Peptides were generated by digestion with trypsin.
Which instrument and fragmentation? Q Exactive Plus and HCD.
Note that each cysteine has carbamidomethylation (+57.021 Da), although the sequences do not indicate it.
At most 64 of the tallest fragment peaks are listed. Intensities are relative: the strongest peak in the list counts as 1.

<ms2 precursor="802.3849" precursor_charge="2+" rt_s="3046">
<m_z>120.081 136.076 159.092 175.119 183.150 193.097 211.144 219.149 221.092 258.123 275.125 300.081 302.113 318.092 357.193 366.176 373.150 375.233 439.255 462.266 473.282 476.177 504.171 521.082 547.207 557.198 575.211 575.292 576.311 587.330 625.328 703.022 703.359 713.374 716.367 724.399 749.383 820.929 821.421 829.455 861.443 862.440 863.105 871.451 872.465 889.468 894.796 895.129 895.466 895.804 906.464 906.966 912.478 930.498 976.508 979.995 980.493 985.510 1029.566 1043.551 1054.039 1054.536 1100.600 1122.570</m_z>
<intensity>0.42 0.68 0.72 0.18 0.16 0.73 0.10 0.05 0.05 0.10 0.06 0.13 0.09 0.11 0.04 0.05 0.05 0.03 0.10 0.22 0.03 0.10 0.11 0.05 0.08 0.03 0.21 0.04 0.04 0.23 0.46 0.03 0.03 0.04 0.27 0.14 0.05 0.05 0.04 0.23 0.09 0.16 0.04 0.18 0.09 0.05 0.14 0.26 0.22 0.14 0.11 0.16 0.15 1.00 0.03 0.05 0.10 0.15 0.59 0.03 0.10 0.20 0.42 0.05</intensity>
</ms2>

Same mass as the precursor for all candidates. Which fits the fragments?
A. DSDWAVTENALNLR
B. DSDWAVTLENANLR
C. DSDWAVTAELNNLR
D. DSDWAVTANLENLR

Answer: B
The b and y ions that match come to 8 for A, 11 for B, 8 for C and 8 for D.

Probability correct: 90%
Fragment matches: 159.092 W immonium; 175.119 y1; 258.123 int. WA; 300.081 b3-H2O; 302.113 int. DW; 318.092 b3; 357.193 int. WAV; 373.150 int. DWA; 473.282 y4; 476.177 a4; 504.171 b4; 557.198 b5-H2O; 575.211 b5; 587.330 y5; 716.367 y6; 829.455 y7; 930.498 y8; 1029.566 y9; 1100.600 y10